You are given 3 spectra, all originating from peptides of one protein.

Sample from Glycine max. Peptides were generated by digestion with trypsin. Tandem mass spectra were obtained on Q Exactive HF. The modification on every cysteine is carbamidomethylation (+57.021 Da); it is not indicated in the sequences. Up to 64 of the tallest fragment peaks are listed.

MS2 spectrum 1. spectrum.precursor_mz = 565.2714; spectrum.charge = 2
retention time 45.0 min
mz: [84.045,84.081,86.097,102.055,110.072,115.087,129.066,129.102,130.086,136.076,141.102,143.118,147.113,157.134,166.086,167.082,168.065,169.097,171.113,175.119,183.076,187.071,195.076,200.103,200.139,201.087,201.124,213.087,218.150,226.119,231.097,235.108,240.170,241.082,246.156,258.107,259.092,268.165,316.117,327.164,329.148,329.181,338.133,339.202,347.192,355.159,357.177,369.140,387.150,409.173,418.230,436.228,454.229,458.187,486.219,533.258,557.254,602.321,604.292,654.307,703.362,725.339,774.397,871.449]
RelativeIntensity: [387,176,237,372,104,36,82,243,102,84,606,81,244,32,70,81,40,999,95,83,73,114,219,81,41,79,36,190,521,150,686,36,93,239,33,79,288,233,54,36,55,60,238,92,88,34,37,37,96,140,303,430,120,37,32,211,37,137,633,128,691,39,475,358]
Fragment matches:
| m/z | ion |
|---|---|
| 84.045 | E-H2O immonium |
| 84.081 | K-NH3 immonium |
| 102.055 | a1 |
| 129.102 | y1-H2O |
| 130.086 | y1-NH3 |
| 141.102 | int(PA-CO) |
| 143.118 | int(AV-CO) |
| 147.113 | y1 |
| 169.097 | int(PA) |
| 171.113 | int(AV) |
| 183.076 | int(AE-H2O) |
| 187.071 | int(AD) |
| 200.139 | y2-H2O |
| 201.087 | int(AE) |
| 201.124 | y2-NH3 |
| 218.150 | y2 |
| 231.097 | a2 |
| 241.082 | b2-H2O |
| 258.107 | int(ADA) |
| 259.092 | b2 |
| 268.165 | int(PAV) |
| 329.181 | y3-H2O |
| 338.133 | b3-H2O |
| 339.202 | int(PAVA) |
| 347.192 | y3 |
| 357.177 | int(AVAD) |
| 387.150 | int(ADAE) |
| 409.173 | b4-H2O |
| 418.230 | y4 |
| 436.228 | y9++ |
| 454.229 | int(PAVAD) |
| 533.258 | y5 |
| 604.292 | y6 |
| 703.362 | y7 |
| 774.397 | y8 |
| 871.449 | y9 |
Peptide matches:
1) EEPAVADAEAK (prob. 0.99)

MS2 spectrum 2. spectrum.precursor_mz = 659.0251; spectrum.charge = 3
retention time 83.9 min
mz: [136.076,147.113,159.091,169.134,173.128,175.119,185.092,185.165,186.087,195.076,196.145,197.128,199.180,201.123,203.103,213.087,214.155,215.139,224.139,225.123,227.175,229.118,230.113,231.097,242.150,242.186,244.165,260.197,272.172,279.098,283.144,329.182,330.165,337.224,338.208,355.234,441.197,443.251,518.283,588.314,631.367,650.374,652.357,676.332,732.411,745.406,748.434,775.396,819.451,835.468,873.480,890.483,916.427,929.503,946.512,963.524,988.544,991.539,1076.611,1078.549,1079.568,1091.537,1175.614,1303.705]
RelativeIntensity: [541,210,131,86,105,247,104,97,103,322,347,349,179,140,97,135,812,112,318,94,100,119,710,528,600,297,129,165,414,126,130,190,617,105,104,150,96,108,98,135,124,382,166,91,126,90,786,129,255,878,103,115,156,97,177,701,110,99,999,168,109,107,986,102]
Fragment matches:
| m/z | ion |
|---|---|
| 147.113 | y1 |
| 213.087 | b2-NH3 |
| 230.113 | b2 |
| 242.186 | y2-H2O |
| 260.197 | y2 |
| 330.165 | int(TEV) |
| 443.251 | int(TEVL) |
| 518.283 | y4 |
| 588.314 | y11++ |
| 631.367 | y5 |
| 652.357 | y12++ |
| 732.411 | y6 |
| 819.451 | y7 |
| 873.480 | y16++ |
| 890.483 | y8 |
| 991.539 | y9 |
| 1078.549 | y10 |
| 1175.614 | y11 |
| 1303.705 | y12 |
Peptide matches:
1) TQTEVLKPSTASTLEEIK (prob. 0.99)
Another precursor seems to contribute: QIIQSPTYIVR, charge 2, m/z 659.38; its peaks: y1 175.119, b2 242.150, b3 355.234, y6 748.434, y7 835.468, y8 963.524, y9 1076.611

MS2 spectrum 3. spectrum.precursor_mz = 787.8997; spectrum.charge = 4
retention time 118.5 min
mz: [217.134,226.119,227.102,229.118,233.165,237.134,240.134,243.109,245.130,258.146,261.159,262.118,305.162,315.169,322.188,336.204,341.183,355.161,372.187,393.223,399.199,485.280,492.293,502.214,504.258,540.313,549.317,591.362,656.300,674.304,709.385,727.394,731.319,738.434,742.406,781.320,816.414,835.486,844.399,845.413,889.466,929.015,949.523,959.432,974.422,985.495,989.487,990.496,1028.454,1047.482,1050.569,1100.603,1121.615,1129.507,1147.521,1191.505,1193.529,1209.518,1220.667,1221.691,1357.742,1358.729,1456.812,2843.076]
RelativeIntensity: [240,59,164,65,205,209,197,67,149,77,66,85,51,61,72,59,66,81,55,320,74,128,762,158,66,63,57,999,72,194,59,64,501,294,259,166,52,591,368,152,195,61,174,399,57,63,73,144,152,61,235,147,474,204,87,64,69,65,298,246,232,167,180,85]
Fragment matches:
| m/z | ion |
|---|---|
| 217.134 | int(PF-CO) |
| 229.118 | int(LD) |
| 237.134 | int(VH) |
| 240.134 | b2-H2O |
| 243.109 | int(NQ) |
| 245.130 | int(PF) |
| 258.146 | b2 |
| 262.118 | int(FN) |
| 305.162 | y2-NH3 |
| 322.188 | y2 |
| 336.204 | int(VVH) |
| 393.223 | y3 |
| 399.199 | int(NQGV) |
| 492.293 | y4 |
| 502.214 | b4 |
| 591.362 | y5 |
| 656.300 | b6-H2O |
| 674.304 | b6 |
| 731.319 | b7 |
| 738.434 | y6 |
| 816.414 | a8 |
| 835.486 | y7 |
| 844.399 | b8 |
| 949.523 | y8 |
| 959.432 | b9 |
| 1028.454 | b10-H2O |
| 1050.569 | y9 |
| 1121.615 | y10 |
| 1129.507 | b11-H2O |
| 1147.521 | b11 |
| 1220.667 | y11 |
| 1357.742 | y12 |
| 1456.812 | y13 |
Peptide matches:
1) KEEDTAGLDSTFNQGVVHVATNPFVVAFR (prob. 0.99)

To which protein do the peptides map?
Elongation factor Ts, mitochondrial (LOC100804285, I1L4K9).

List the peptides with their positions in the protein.
KEEDTAGLDSTFNQGVVHVATNPFVVAFR (328-356), TQTEVLKPSTASTLEEIK (371-388), EEPAVADAEAK (910-920).

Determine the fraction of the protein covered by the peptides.
Coverage: 58 of 1135 residues, 5%.